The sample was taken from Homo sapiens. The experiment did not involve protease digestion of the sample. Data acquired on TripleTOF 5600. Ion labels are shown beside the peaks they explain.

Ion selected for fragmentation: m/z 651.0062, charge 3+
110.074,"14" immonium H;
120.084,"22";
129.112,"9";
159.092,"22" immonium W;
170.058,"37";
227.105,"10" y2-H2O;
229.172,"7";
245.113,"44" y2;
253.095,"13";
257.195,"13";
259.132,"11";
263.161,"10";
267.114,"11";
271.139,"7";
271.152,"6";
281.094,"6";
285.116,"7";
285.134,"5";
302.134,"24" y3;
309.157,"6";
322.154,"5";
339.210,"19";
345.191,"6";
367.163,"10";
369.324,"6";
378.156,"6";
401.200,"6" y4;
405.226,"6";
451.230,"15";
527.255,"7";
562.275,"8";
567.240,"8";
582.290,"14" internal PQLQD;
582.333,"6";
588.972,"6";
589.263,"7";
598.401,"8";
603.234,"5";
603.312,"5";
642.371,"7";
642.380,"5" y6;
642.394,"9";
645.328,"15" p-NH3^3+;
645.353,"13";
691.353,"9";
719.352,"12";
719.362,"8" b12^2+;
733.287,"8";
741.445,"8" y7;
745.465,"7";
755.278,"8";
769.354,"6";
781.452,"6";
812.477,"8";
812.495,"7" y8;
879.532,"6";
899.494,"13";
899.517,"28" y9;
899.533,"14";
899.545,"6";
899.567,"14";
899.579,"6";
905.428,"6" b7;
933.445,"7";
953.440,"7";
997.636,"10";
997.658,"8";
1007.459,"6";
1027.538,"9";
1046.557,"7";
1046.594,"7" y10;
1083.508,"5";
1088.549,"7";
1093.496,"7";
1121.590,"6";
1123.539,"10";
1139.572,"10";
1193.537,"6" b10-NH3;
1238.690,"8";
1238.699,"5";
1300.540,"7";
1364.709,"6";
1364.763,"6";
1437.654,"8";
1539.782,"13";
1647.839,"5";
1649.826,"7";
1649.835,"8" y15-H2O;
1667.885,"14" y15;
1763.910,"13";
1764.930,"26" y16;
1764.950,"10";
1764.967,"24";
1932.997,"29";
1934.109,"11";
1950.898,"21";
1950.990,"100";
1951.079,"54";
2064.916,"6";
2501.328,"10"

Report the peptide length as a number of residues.
The peptide is 17 residues long.

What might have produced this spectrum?
WPQLQDHFSAVKLVGPE
Chance of being right: 0.99

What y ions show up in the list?
y2, y3, y4, y6, y7, y8, y9, y10, y15 and y16.

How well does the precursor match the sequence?
A theoretical m/z of 651.0073 puts the error at -1.6 ppm.

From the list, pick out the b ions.
b7 and b12.

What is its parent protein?
Multifunctional procollagen lysine hydroxylase and glycosyltransferase LH3 (PLOD3, O60568), residues 347 to 363.